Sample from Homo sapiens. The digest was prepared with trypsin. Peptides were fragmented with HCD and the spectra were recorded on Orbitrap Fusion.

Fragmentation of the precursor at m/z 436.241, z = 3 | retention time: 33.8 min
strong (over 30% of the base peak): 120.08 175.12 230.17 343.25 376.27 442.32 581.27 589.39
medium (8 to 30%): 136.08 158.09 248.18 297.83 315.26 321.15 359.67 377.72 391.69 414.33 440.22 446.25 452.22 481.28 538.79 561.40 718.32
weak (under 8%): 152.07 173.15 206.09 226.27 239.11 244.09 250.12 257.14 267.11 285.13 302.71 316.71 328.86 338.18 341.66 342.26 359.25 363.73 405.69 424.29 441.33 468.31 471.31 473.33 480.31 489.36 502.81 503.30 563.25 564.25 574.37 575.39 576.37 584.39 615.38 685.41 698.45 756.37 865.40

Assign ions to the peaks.
Imm-F (120.08), b2 (442.32), b1 (343.25), y4 (581.27), intact tag (230.17), b3 (589.39), y1 (175.12), y3 (452.22), Imm-Y (136.08), a1 (315.26), y5 (718.32), y5++ (359.67), a3 (561.40), y1-NH3 (158.09), a2 (414.33), y2-NH3 (321.15), y4-H2O (563.25), y6 (865.40), y2 (338.18), int HE (267.11), int EN (244.09), b4++ (363.73), int FH (285.13), int HE-CO (239.11), int FH-CO (257.14)

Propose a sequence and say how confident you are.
{"[TMT6plex]-LVFHENYR": "99%"}

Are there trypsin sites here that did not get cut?
There are none.